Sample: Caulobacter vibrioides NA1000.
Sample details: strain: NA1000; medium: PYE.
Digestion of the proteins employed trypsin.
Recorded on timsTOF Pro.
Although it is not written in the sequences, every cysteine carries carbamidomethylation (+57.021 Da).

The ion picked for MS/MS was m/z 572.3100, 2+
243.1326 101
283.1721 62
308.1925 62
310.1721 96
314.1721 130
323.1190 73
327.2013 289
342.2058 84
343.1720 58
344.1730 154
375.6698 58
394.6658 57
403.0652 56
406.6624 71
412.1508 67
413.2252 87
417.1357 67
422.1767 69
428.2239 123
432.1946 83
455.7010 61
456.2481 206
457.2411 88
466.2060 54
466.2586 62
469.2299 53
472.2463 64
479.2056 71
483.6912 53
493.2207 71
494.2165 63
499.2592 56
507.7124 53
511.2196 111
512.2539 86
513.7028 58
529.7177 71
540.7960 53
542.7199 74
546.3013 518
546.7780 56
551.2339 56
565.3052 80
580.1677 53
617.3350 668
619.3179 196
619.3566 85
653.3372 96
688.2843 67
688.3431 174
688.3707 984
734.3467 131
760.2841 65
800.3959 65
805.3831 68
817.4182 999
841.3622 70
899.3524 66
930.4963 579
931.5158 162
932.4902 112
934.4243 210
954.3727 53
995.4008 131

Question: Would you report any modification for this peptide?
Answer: No reportable modification.

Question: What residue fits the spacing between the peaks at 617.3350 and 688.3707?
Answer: Spacing 71.0357 -> alanine (A), residue mass 71.0371.

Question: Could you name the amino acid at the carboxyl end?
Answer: R, arginine.

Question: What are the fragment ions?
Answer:
- y5, 546.3013
- y6 +A, 617.3350
- y7 +A, 688.3707
- y8 +E, 817.4182
- y9 +L, 930.4963
- b3 +NVL, 327.2013
- b4 +E, 456.2481
- y4-NH3, 472.2463
- y8-NH3, 800.3959
- y9-NH3^2+, 457.2411
- b3-NH3, 310.1721
- internal-LE, 243.1326
- internal-LEA, 314.1721

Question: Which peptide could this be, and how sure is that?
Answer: NVLEAAGLNSR
Estimated confidence: firm

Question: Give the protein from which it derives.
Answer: DNA recombination protein RmuC homolog (CCNA_00272, A0A0H3C465), residues 175 to 185.